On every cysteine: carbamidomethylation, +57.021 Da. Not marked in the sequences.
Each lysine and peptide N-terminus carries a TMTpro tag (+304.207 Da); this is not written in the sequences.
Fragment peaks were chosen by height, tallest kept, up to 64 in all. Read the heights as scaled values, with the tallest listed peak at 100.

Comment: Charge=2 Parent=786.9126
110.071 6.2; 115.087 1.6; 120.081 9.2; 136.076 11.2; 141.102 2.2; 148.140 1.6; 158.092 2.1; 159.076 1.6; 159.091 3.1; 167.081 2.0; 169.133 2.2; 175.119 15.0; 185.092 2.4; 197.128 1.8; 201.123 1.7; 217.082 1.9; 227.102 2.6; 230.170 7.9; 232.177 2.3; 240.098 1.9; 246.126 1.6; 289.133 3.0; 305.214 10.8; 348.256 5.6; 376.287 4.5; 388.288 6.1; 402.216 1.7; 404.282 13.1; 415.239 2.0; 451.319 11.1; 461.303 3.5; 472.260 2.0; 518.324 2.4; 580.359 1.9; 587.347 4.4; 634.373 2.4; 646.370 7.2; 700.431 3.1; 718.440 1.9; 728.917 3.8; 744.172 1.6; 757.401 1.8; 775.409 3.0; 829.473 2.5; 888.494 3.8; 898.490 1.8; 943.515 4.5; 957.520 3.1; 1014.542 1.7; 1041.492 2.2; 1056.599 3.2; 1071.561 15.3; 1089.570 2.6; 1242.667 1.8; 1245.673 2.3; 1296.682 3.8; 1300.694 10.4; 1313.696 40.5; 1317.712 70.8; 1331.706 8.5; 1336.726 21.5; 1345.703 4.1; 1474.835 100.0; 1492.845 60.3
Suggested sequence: VGGS[Phospho]IENLLMR (confident, 99%)
Modifications: phosphorylation on S4
Molecular formula: C58[13C]7H115N16[15N]2O22PS
Calculated mass: 1571.8067 Da
Mass error: +2.5 ppm
Share of listed intensity explained: 21%
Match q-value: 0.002
Neutral mass: 1571.811 Da
Fragment assignments:
1071.561  y10-H3PO4+
175.119  y1+
404.282  b1+
305.214  tag ion
646.370  y5+
943.515  b7-H3PO4+
376.287  a1+
587.347  b4-H3PO4+
888.494  y7+
461.303  b2+
1056.599  b8-H3PO4+
957.520  y8-H3PO4+
700.431  b5-H3PO4+
775.409  y6+
289.133  y2-NH3+
829.473  b6-H3PO4+
518.324  b3+
1041.492  b7+
158.092  y1-NH3+
757.401  y6-H2O+
402.216  y3-NH3+
1014.542  y9-H3PO4+

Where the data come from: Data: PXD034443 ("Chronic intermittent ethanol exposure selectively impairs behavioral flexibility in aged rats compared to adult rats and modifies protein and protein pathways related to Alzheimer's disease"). The sample originates from Rattus norvegicus. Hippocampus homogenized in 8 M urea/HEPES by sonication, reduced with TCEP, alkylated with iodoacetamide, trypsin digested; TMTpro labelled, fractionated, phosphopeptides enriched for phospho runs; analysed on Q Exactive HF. Protein cleavage by trypsin. Mass spectrometer: Q Exactive HF.